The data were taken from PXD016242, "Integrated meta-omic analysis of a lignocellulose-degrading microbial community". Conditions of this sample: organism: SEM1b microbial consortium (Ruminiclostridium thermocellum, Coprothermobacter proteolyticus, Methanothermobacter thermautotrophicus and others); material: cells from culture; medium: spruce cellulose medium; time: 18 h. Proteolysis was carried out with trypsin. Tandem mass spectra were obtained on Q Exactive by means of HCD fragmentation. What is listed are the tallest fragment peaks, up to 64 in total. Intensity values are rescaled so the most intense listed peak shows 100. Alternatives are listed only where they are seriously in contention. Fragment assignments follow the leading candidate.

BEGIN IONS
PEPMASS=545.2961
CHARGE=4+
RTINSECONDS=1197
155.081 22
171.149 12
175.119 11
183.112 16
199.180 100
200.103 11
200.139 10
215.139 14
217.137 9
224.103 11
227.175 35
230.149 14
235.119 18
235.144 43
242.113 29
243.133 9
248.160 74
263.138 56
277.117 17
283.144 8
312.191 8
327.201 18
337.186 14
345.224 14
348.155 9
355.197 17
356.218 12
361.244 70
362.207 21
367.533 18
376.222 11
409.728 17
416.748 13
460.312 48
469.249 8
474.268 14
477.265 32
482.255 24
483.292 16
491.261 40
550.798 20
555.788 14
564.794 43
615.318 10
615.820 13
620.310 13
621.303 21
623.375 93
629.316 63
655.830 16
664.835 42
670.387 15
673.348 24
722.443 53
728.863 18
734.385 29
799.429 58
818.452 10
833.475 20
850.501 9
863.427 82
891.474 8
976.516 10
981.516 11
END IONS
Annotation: 248.160 = y(2), 361.244 = y(3), 460.312 = y(4), 623.375 = y(5), 312.191 = y(5)(2+), 722.443 = y(6), 850.501 = y(7), 155.081 = b(2), 242.113 = b(3), 355.197 = b(4), 483.292 = b(5), 818.452 = b(8), 409.728 = b(8)(2+), 981.516 = b(9), 491.261 = b(9)(2+), 564.794 = b(10)(2+), 629.316 = b(11)(2+), 664.835 = b(12)(2+), 728.863 = b(13)(2+), 230.149 = y(2)-H2O, 833.475 = y(7)-NH3, 416.748 = y(7)-H2O(2+), 224.103 = b(3)-H2O, 337.186 = b(4)-H2O, 482.255 = b(9)-H2O(2+), 555.788 = b(10)-H2O(2+), 620.310 = b(11)-H2O(2+), 655.830 = b(12)-H2O(2+), 327.201 = a(4), 200.103 = int. AQ, 215.139 = int. LT, 235.119 = int. PH, 235.144 = int. VY-CO, 263.138 = int. VY, 277.117 = int. FE, 348.155 = int. FEA, 362.207 = int. VYV, 376.222 = int. YVL
Top hit: PGSIKPHTYFEAQVYVLTK
Probability correct: 99%
Elemental formula: C103H156N24O28
Protein: Elongation factor Tu (tuf, A3DJ00)
Species: Acetivibrio thermocellus
Residues the ladder does not order: P1-G2, P6-T8, T18-K19